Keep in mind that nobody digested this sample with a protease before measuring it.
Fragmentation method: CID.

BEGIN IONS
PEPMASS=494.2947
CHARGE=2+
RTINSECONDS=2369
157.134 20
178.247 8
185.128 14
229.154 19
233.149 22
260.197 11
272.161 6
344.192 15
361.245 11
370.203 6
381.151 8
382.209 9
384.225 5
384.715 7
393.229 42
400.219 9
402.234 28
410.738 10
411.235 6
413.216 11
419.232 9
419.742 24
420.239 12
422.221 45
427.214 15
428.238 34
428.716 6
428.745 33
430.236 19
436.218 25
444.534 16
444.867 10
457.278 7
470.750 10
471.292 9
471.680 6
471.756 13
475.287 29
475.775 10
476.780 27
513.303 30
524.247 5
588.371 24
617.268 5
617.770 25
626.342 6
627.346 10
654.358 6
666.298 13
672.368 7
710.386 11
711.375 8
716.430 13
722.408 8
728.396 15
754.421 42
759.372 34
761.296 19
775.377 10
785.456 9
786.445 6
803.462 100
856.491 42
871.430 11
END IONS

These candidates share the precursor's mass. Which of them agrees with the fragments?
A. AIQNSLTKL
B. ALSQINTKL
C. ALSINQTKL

The answer is B.

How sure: near certain, 99%
Peak annotations:
mz,ion
260.197,y2
361.245,y3
475.287,y4
588.371,y5
716.430,y6
803.462,y7
402.234,y7++
185.128,b2
272.161,b3
400.219,b4
513.303,b5
627.346,b6
728.396,b7
856.491,b8
428.745,b8++
457.278,y4-H2O
785.456,y7-H2O
393.229,y7-H2O++
382.209,b4-H2O
710.386,b7-H2O
419.742,b8-H2O++
420.239,b8-NH3++
157.134,a2
344.192,NTK internal